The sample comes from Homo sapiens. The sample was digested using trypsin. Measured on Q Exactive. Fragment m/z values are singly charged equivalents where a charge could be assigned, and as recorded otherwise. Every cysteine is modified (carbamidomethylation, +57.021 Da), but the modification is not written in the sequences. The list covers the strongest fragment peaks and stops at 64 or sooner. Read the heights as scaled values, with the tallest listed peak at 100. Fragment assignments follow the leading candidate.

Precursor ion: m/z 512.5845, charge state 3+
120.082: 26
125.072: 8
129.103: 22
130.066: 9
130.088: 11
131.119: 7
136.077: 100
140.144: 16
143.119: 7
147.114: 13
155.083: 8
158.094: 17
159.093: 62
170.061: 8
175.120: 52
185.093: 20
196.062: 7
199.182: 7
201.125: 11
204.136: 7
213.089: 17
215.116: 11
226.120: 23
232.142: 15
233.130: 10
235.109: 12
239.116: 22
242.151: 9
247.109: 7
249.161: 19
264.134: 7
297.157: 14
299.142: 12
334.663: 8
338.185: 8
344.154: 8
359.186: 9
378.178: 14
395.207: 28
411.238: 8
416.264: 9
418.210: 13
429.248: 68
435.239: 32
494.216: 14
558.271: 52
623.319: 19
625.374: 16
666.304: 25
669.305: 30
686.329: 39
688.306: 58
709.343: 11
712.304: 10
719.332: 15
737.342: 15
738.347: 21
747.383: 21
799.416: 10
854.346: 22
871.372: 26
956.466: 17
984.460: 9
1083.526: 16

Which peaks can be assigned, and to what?
imm(Y) (136.077), imm(W) (159.093), y1 (175.120), y4 (558.271), y5 (686.329), y5-NH3 (669.305), y3 (395.207), b6 (666.304), int(PGA) (226.120), b2 (239.116), int(SP) (185.093), y1-NH3 (158.094), b7-H2O (719.332), b7 (737.342), y2 (232.142), b4-H2O (494.216), y3-NH3 (378.178), y2-NH3 (215.116), a7 (709.343), y6 (799.416), int(LQ) (242.151), int(PG) (155.083)

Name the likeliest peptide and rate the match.
HTWSPGALQYYGR, 0.99

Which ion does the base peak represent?
m/z 136.077 represents imm(Y), namely the immonium ion of tyrosine.

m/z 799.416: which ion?
The ion y6 gives the peak at m/z 799.416; it corresponds to the last 6 residues (LQYYGR), charge 1+.

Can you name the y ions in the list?
y1, y2, y3, y4, y5 and y6.